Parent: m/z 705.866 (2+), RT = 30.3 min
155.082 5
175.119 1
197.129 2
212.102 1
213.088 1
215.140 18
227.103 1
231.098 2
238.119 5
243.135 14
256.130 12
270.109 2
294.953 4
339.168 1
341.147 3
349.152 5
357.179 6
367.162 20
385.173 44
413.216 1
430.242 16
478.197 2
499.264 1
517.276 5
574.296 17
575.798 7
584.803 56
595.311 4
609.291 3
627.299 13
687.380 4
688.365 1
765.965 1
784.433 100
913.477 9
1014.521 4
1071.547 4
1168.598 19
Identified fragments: 175.119 is y1, 430.242 is y4, 517.276 is y5, 574.296 is y6, 687.380 is y7, 784.433 is y8, 913.477 is y9, 1014.521 is y10, 1071.547 is y11, 1168.598 is y12, 584.803 is y12++, 243.135 is b2, 627.299 is b6, 413.216 is y4-NH3, 499.264 is y5-H2O, 575.798 is y12-H2O++, 609.291 is b6-H2O, 215.140 is a2, 155.082 is internal PG, 213.088 is internal TE-H2O, 227.103 is internal EP, 231.098 is internal TE, 238.119 is internal PGT-H2O, 256.130 is internal PGT, 385.173 is internal EPGT, 595.311 is internal PGTEPL
Best hit: LEPGTEPLGSPGTR (confidence 99%)
Mods: none; Formula: C60H99N17O22; Calculated monoisotopic mass: 1409.7151 Da; Explained intensity: 89%; From protein: Collagen alpha-1(XX) chain (COL20A1, Q9P218); Residues: 1228-1241; Residues whose order the peaks leave open: L1-E2, P11-T13

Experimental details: The sample analysed here came from Homo sapiens. The digesting enzyme was trypsin. Spectra were acquired by HCD fragmentation.